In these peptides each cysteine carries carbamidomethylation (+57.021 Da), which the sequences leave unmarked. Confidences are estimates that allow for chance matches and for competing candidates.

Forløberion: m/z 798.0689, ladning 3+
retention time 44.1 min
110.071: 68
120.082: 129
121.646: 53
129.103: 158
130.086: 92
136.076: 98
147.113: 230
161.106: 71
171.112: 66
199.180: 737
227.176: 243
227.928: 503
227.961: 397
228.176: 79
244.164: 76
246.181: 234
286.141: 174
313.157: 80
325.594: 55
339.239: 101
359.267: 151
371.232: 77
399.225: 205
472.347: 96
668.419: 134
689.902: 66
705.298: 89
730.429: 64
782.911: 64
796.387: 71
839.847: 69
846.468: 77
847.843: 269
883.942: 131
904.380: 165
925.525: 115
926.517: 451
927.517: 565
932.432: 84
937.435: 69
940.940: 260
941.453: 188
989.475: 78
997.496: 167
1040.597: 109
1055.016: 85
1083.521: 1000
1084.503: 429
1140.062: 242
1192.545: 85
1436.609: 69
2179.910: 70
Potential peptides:
* ILGDINSDFTRADEDEEIIVK - 0.99
Elemental formula: C103H166N26O39
Precursor mass error: +1.8 ppm
Share of listed intensity explained: 50%
Bonds covered: 12 of 20
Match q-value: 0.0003
Order taken from the database: S7-D8, F9-D15
Fragment assignments:
120.082  immonium F
129.103  y1-H2O
130.086  y1-NH3
147.113  y1
171.112  LG internal
199.180  a2
227.176  b2
246.181  y2
286.141  LGD internal
359.267  y3
371.232  a4
399.225  b4
472.347  y4
730.429  y6
782.911  y13^2+
883.942  y15^2+
932.432  y16-NH3^2+
940.940  y16^2+
997.496  y17^2+
1055.016  y18^2+
1083.521  y19^2+
1140.062  y20^2+

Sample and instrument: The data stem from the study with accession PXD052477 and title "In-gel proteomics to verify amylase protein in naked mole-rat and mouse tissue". The study's record names Mus musculus and Heterocephalus glaber. The digest was prepared with trypsin. Spectra were recorded on Orbitrap Exploris 480 using HCD fragmentation.